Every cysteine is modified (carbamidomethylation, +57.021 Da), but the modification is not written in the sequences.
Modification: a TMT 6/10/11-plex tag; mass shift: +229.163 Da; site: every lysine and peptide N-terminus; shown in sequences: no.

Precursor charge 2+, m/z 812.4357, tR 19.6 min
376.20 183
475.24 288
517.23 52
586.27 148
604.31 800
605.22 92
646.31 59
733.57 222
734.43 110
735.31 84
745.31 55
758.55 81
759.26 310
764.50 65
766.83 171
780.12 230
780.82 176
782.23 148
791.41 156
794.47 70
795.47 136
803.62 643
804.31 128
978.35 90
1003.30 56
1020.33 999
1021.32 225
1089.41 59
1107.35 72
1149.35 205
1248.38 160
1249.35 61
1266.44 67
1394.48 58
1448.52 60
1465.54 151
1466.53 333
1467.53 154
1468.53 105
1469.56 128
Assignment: MREVCDEVK, very strong, 99%
Formula: C62[13C]8H120N16[15N]2O21S2 | Calculated mass: 1622.8526 Da | Intensity explained: 59% | Bonds covered: 6 of 8 | Observed mass: 1622.857 Da | Residues whose order the peaks leave open: M1-R2, C5-D6
Peak assignments:
376.20 183 y1
475.24 288 y2
517.23 52 b2
586.27 148 y3-H2O
604.31 800 y3
605.22 92 y3 iso1
646.31 59 b3
733.57 222 ?
734.43 110 ?
735.31 84 ?
745.31 55 b4
758.55 81 ?
759.26 310 ?
764.50 65 ?
766.83 171 ?
780.12 230 ?
780.82 176 ?
782.23 148 ?
791.41 156 ?
794.47 70 ?
795.47 136 ?
803.62 643 parent-H2O++
804.31 128 parent-NH3++
978.35 90 y6
1003.30 56 b6-NH3
1020.33 999 b6
1021.32 225 b6 iso1
1089.41 59 y7-H2O
1107.35 72 y7
1149.35 205 b7
1248.38 160 b8
1249.35 61 b8 iso1
1266.44 67 ?
1394.48 58 ?
1448.52 60 ?
1465.54 151 ?
1466.53 333 ?
1467.53 154 ?
1468.53 105 ?
1469.56 128 ?

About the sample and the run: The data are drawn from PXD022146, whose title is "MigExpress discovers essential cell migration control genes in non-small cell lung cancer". The sample was sourced from Homo sapiens. The sample: material: cultured cells (cell lysate); medium: RPMI with 10% FBS. The peptides come from proteins digested with trypsin. Fragment spectra were generated by CID and measured on Orbitrap Fusion Lumos. Fragment tolerance: 0.5 m/z.